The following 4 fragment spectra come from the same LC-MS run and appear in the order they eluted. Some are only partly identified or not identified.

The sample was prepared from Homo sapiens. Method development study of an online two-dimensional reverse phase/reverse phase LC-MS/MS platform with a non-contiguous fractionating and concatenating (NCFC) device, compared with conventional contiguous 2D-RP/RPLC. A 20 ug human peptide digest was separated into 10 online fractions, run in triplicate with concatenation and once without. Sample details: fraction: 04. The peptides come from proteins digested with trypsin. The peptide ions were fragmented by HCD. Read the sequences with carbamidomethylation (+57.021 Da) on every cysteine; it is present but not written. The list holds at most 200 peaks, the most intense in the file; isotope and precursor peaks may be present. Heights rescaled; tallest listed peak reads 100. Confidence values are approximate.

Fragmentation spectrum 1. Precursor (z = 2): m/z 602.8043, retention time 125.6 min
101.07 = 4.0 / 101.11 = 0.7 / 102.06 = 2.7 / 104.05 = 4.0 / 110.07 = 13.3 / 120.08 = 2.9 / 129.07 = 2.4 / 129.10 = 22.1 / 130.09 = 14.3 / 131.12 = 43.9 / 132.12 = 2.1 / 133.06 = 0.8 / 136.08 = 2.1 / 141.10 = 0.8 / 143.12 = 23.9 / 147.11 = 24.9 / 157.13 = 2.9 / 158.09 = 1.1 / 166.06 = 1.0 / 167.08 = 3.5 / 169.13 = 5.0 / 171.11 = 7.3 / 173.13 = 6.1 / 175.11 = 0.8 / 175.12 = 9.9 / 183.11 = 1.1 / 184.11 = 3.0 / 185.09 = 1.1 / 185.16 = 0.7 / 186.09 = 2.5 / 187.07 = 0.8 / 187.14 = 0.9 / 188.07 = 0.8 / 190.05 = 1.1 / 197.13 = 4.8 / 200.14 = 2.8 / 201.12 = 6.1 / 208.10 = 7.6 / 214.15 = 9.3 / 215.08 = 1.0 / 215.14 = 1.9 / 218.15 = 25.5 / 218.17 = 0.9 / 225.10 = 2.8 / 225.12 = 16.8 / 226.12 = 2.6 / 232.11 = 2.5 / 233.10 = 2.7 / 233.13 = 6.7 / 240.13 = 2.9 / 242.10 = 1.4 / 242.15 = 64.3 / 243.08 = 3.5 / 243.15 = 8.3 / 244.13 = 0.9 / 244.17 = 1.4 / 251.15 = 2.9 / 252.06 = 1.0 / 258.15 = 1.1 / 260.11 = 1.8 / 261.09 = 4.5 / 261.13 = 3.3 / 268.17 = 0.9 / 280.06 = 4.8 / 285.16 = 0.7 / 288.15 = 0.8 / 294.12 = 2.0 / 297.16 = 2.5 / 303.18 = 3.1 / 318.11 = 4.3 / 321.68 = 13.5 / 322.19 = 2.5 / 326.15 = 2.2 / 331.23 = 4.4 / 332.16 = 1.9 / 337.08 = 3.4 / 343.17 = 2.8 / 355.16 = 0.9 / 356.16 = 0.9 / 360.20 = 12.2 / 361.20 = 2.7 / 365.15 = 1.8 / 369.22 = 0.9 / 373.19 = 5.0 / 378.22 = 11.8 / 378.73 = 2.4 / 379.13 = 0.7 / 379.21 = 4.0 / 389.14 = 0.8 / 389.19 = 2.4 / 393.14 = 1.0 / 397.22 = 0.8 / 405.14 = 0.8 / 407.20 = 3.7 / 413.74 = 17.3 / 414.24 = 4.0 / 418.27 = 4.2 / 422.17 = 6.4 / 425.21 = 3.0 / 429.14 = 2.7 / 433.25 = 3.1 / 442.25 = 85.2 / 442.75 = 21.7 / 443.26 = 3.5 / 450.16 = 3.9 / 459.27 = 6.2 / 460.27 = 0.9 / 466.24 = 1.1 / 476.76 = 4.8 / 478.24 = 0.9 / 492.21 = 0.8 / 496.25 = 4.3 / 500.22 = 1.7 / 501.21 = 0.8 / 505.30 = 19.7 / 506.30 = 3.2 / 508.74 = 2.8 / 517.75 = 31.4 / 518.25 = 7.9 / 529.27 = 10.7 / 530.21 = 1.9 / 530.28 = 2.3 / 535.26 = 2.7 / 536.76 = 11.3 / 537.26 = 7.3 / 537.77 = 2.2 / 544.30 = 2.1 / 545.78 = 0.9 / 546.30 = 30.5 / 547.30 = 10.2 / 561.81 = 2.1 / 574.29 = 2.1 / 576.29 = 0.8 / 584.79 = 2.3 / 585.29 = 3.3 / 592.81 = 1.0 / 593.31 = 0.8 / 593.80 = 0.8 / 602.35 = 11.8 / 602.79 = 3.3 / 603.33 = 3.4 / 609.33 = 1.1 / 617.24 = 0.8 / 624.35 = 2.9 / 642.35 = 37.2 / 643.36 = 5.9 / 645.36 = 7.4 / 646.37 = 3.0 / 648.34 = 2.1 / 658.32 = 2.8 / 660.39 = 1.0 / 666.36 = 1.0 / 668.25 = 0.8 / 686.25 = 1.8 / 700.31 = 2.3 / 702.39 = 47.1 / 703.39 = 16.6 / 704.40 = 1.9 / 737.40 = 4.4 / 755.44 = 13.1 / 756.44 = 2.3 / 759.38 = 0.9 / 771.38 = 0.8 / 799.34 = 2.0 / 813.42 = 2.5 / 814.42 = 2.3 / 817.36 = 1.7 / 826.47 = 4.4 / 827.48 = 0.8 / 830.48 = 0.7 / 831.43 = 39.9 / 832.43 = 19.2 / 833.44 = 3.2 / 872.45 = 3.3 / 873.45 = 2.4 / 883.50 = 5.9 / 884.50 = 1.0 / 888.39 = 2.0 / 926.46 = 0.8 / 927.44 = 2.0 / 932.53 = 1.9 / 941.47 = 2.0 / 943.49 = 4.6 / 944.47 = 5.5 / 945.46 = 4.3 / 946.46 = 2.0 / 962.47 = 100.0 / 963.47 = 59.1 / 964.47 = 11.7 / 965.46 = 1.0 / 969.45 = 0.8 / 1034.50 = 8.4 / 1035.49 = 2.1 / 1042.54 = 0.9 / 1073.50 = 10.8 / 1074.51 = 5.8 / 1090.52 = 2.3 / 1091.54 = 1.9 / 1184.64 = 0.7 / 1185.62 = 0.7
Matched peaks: 175.12 is y1 +R; 303.18 is y2 +Q; 360.20 is y3 +G; 459.27 is y4 +V; 546.30 is y5 +S; 645.36 is y6 +V; 702.39 is y7 +G; 831.43 is y8 +E; 962.47 is y9 +M; 1090.52 is y10 +Q; 242.15 is b2 +LQ; 373.19 is b3 +M; 658.32 is b6 +EGV; 158.09 is y1-NH3; 343.17 is y3-NH3; 529.27 is y5-NH3; 813.42 is y8-H2O; 1073.50 is y10-NH3; 536.76 is y10-H2O(2+); 225.12 is b2-NH3; 356.16 is b3-NH3; 214.15 is a2; 244.13 is GVS internal; 318.11 is MEG internal; 101.07 is Imm-Q; 102.06 is Imm-E; 104.05 is Imm-M; 226.12 is b2-NH3 isotope; 243.15 is b2 isotope; 361.20 is y3 isotope; 460.27 is y4 isotope; 530.28 is y5-NH3 isotope; 537.26 is y10-H2O(2+) isotope; 537.77 is y10-H2O(2+) 2nd isotope; 547.30 is y5 isotope; 646.37 is y6 isotope; 703.39 is y7 isotope; 704.40 is y7 2nd isotope; 814.42 is y8-H2O isotope; 832.43 is y8 isotope; 833.44 is y8 2nd isotope; 963.47 is y9 isotope; 964.47 is y9 2nd isotope; 1074.51 is y10-NH3 isotope; 1091.54 is y10 isotope
Best candidate: LQMEGVSVGQR selected as M+1
Posterior probability: 90%
Matched intensity: 43% | Precursor neutral mass: 1203.594 Da (M+1 peak) | Residues whose order the peaks leave open: none

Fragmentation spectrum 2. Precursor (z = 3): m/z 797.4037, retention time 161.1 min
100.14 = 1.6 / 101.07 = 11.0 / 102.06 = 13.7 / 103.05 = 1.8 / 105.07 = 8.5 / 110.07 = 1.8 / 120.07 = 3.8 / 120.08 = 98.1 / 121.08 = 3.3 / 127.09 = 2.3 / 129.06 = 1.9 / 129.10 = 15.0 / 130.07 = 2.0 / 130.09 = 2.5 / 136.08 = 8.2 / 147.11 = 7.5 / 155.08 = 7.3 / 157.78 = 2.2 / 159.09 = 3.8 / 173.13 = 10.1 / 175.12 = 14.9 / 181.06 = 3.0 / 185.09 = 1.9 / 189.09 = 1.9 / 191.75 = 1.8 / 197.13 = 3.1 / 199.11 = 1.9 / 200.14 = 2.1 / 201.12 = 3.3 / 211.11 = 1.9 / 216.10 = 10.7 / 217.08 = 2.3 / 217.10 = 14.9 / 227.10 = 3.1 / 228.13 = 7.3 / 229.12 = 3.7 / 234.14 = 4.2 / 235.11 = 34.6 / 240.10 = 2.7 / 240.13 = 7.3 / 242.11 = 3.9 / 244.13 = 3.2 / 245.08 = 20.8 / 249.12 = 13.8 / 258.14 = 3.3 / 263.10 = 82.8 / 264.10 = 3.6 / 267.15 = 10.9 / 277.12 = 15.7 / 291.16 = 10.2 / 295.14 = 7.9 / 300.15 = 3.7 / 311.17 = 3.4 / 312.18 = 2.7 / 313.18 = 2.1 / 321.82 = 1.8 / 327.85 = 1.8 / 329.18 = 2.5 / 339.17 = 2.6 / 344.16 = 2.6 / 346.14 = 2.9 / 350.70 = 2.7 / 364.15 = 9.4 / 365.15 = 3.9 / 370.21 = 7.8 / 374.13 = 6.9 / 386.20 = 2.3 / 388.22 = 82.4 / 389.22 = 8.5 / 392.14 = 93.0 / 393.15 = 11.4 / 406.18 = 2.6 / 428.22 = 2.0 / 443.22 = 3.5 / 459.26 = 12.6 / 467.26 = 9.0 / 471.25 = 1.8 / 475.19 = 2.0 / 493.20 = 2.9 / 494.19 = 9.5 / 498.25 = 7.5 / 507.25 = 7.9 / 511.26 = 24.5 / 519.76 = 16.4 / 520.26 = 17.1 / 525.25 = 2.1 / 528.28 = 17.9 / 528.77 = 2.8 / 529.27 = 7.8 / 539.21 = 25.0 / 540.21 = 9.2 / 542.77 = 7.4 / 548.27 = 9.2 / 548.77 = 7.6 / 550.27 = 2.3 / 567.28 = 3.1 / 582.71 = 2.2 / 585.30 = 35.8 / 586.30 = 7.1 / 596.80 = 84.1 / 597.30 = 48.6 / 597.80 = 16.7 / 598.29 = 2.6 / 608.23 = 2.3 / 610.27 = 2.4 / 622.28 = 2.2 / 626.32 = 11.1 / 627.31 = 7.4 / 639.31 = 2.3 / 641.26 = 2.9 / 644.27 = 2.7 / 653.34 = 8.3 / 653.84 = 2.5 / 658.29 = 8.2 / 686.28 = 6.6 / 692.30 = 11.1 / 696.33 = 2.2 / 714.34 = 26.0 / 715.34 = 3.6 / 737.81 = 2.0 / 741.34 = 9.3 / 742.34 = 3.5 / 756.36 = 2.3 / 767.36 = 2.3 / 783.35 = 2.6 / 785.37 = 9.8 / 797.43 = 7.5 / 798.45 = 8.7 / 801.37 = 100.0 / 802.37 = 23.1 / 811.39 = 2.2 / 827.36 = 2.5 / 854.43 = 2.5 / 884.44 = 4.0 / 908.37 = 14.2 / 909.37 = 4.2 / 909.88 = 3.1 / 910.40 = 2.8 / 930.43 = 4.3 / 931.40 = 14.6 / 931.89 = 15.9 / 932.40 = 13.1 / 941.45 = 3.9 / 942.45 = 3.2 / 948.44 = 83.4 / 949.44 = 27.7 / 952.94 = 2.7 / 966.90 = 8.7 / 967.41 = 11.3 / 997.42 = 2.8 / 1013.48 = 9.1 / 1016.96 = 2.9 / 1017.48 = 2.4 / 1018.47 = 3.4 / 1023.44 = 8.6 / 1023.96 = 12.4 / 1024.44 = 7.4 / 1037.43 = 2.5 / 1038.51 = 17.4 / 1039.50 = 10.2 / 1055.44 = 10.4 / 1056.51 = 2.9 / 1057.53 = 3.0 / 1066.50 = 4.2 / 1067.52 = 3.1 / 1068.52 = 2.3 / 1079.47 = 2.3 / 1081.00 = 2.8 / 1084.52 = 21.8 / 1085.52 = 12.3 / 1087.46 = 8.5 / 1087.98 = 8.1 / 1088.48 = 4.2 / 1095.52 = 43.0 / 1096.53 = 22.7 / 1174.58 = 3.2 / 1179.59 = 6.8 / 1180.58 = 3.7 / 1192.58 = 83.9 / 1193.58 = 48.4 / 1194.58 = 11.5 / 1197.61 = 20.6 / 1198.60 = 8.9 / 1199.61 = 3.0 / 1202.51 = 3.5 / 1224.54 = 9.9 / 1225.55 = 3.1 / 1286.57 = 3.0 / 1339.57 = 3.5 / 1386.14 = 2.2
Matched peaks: 175.12 is y1 +R; 498.25 is y3 +WH; 626.32 is y4 +Q; 741.34 is y5 +D; 854.43 is y6 +L; 941.45 is y7 +S; 1038.51 is y8 +P; 519.76 is y8(2+); 1095.52 is y9 +G; 548.27 is y9(2+); 1192.58 is y10 +P; 596.80 is y10(2+); 653.34 is y11(2+) +L; 258.14 is b2 +EK; 329.18 is b3 +A; 785.37 is b7; 884.44 is b8 +V; 1013.48 is b9 +E; 507.25 is b9(2+); 1084.52 is b10 +A; 542.77 is b10(2+); 1197.61 is b11 +L; 1039.50 is b19(2+); 1174.58 is y10-H2O; 1057.53 is y19-H2O(2+); 240.13 is b2-H2O; 311.17 is b3-H2O; 511.26 is b5-H2O; 639.31 is b6-H2O; 767.36 is b7-H2O; 1066.50 is b10-H2O; 1179.59 is b11-H2O; 1180.58 is b11-NH3; 102.06 is a1; 242.11 is GPS internal; 300.15 is VEA internal; 339.17 is PGPS internal; 101.07 is Imm-Q; 110.07 is Imm-H; 159.09 is Imm-W; 520.26 is y8(2+) isotope; 548.77 is y9(2+) isotope; 597.30 is y10(2+) isotope; 597.80 is y10(2+) 2nd isotope; 653.84 is y11(2+) isotope; 742.34 is y5 isotope; 942.45 is y7 isotope; 1085.52 is b10 isotope; 1193.58 is y10 isotope; 1194.58 is y10 2nd isotope
Best candidate: EKAEAQQVEALPGPSLDQWHR selected as M+1
Posterior probability: 90%
Matched intensity: 32% | Precursor neutral mass: 2389.189 Da (M+1 peak) | Residues whose order the peaks leave open: E1-K2, E4-Q7

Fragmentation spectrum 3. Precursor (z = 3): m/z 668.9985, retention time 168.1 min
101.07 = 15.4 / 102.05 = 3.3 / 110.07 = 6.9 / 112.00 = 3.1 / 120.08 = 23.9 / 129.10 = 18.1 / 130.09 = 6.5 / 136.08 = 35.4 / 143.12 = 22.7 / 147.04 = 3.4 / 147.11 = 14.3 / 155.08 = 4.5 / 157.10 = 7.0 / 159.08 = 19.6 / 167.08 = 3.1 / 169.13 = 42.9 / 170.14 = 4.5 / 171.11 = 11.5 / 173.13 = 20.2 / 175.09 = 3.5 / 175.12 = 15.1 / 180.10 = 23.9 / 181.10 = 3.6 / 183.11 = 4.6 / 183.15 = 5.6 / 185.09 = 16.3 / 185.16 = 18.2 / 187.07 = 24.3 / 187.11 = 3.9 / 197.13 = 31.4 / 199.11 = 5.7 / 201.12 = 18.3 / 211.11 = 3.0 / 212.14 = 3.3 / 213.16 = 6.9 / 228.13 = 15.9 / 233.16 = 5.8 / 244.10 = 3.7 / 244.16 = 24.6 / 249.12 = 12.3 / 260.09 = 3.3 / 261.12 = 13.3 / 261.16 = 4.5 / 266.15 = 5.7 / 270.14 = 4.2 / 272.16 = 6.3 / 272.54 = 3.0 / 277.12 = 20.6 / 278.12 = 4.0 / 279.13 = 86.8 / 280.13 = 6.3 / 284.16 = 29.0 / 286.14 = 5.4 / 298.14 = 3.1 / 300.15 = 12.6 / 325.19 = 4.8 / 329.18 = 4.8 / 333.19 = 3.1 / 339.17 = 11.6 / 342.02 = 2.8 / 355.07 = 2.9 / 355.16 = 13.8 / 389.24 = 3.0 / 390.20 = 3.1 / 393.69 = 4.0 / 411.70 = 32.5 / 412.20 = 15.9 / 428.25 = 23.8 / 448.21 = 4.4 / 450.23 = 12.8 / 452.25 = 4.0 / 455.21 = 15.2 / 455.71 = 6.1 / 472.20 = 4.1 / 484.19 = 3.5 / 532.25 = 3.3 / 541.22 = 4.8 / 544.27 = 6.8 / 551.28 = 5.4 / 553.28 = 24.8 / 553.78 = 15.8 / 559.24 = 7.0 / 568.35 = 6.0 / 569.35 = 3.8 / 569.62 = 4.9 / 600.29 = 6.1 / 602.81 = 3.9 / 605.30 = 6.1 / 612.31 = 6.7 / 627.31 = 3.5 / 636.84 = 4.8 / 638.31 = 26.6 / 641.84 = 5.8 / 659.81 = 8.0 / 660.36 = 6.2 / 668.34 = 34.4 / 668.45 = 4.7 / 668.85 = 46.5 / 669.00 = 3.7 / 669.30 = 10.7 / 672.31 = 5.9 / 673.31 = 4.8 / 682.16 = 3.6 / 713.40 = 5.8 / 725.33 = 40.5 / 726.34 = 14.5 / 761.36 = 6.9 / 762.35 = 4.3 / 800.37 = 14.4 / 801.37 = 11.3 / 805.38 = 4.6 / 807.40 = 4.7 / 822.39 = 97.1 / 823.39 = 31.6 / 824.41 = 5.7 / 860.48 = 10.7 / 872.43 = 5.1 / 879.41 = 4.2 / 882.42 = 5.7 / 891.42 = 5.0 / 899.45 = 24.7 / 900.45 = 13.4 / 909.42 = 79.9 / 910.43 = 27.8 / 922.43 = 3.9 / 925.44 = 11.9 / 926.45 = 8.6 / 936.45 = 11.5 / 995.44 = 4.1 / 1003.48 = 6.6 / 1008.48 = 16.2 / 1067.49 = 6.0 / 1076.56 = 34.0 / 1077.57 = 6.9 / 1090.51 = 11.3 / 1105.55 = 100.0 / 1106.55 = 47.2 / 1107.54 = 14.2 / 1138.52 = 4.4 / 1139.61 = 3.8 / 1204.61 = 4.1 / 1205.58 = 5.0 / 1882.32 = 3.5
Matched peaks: 175.12 is y1 +R; 450.23 is y4 +TSS; 551.28 is y5 +T; 638.31 is y6 +S; 725.33 is y7 +S; 822.39 is y8 +P; 411.70 is y8(2+); 909.42 is y9 +S; 455.21 is y9(2+); 1008.48 is y10 +V; 1105.55 is y11 +P; 553.28 is y11(2+); 1204.61 is y12 +V; 602.81 is y12(2+); 824.41 is y16(2+); 187.07 is b2 +DA; 300.15 is b3 +L; 472.20 is b5 +GD; 559.24 is b6 +S; 672.31 is b7 +L; 800.37 is b8 +Q; 899.45 is b9 +V; 891.42 is y9-H2O; 544.27 is y11-H2O(2+); 339.17 is b4-H2O; 541.22 is b6-H2O; 882.42 is b9-NH3; 159.08 is a2; 272.16 is a3; 143.12 is LG-CO internal; 157.10 is SP-CO internal; 167.08 is SP-H2O internal; 169.13 is VP-CO internal; 171.11 is LG internal; 173.13 is SL-CO internal; 183.11 is SL-H2O internal; 185.09 is SP internal; 187.11 is VS internal; 197.13 is VP internal; 201.12 is SL internal; 228.13 is QV internal; 260.09 is GDS internal; 266.15 is PVS-H2O internal; 284.16 is PVS internal; 286.14 is LGD internal; 329.18 is SLQ internal; 428.25 is SLQV internal; 101.07 is Imm-Q; 170.14 is VP-CO internal isotope; 412.20 is y8(2+) isotope; 455.71 is y9(2+) isotope; 553.78 is y11(2+) isotope; 673.31 is b7 isotope; 726.34 is y7 isotope; 801.37 is b8 isotope; 823.39 is y8 isotope; 910.43 is y9 isotope; 1106.55 is y11 isotope
Best candidate: DALGDSLQVPVSPSSTTSSR selected as M+1
Posterior probability: 90%
Matched intensity: 58% | Precursor neutral mass: 2003.974 Da (M+1 peak) | Residues whose order the peaks leave open: D1-A2, T17-S19

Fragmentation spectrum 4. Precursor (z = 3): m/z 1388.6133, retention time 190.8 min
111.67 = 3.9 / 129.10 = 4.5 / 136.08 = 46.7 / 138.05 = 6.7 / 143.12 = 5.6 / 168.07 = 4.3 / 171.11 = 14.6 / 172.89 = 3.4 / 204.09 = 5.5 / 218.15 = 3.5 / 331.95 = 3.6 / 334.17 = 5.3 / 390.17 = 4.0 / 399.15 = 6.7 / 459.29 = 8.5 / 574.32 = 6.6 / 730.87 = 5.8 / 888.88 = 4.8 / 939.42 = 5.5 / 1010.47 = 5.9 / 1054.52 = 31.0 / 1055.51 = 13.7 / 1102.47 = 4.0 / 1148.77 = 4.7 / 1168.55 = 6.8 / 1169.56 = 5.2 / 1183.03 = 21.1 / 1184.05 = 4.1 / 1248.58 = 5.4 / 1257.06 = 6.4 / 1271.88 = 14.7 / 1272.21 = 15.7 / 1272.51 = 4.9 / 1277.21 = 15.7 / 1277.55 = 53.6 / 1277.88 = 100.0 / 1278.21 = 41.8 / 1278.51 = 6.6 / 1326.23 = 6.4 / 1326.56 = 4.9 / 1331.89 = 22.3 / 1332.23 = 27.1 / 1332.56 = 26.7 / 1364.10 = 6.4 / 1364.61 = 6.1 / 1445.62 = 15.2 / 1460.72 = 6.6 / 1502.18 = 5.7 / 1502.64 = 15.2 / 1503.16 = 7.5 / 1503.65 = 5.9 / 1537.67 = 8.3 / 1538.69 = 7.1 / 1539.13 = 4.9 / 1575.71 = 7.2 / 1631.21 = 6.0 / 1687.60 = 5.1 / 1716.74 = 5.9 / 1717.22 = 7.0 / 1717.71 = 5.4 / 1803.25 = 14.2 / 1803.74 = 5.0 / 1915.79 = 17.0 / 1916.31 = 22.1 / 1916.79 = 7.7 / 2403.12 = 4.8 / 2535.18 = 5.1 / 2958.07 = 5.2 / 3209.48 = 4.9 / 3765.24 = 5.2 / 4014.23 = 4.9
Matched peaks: 218.15 is y2 +AK; 459.29 is y4 +IQ; 574.32 is y5 +D; 1054.52 is y9; 1460.72 is y12 +YKN[Deamidated]; 730.87 is y12(2+); 1575.71 is y13 +D; 1183.03 is y22(2+); 1364.10 is y25(2+) +NTF; 1445.62 is y26(2+) +Y; 1502.64 is y27(2+) +N; 1631.21 is y29(2+) +WA; 1716.74 is y31(2+) +GN; 1915.79 is y35(2+); 1277.55 is y35(3+); 1331.89 is y36(3+) +Y; 171.11 is b2 +AV; 334.17 is b3 +Y; 129.10 is y1-H2O; 1102.47 is y20-NH3(2+); 143.12 is a2; 390.17 is YPE internal; 399.15 is PEGD internal; 136.08 is Imm-Y; 1277.88 is y35(3+) isotope; 1278.21 is y35(3+) 2nd isotope; 1332.23 is y36(3+) isotope; 1332.56 is y36(3+) 2nd isotope; 1364.61 is y25(2+) isotope
Best candidate: AVYPEGDGNWANYNTFGSAEAATSDDYKN[Deamidated]PGYYDIQAK
Posterior probability: 40%
Also possible: AVYPEGDGNWANYN[Deamidated]TFGSAEAATSDDYKNPGYYDIQAK (40%); something else (20%)
Precursor neutral mass: 4162.818 Da